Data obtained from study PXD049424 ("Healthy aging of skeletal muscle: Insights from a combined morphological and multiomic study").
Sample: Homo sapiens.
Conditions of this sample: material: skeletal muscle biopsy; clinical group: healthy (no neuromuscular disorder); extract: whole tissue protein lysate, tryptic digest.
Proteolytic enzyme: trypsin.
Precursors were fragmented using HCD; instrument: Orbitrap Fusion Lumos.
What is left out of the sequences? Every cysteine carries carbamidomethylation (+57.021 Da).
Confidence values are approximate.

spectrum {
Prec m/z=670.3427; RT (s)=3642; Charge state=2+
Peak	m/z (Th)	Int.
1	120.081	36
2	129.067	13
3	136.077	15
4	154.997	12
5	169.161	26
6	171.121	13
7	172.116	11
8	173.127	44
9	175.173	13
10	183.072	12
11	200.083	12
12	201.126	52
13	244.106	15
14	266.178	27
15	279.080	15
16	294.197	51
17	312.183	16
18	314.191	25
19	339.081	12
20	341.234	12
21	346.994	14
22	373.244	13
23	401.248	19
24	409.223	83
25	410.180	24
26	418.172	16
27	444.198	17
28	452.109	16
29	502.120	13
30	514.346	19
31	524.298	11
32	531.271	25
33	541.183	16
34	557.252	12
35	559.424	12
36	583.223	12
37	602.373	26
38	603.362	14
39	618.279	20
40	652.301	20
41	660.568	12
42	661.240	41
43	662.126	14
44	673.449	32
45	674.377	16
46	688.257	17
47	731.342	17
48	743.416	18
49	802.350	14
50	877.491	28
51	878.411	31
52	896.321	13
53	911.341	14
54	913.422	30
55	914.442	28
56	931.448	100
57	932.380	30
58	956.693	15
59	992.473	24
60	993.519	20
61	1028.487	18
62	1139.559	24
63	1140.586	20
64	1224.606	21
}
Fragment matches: 312.183: y3+ +PVP | 1139.559: y11+ | 201.126: b2+ +SL | 401.248: b4+ +LS | 931.448: b9+ | 1028.487: b10+ +P | 1224.606: b12+ +PV | 913.422: b9-H2O+ | 914.442: b9-NH3+ | 173.127: a2+ | 373.244: a4+
Best candidate: SLLSSAENEPPVP
Confidence: likely, 65%
Other contenders: none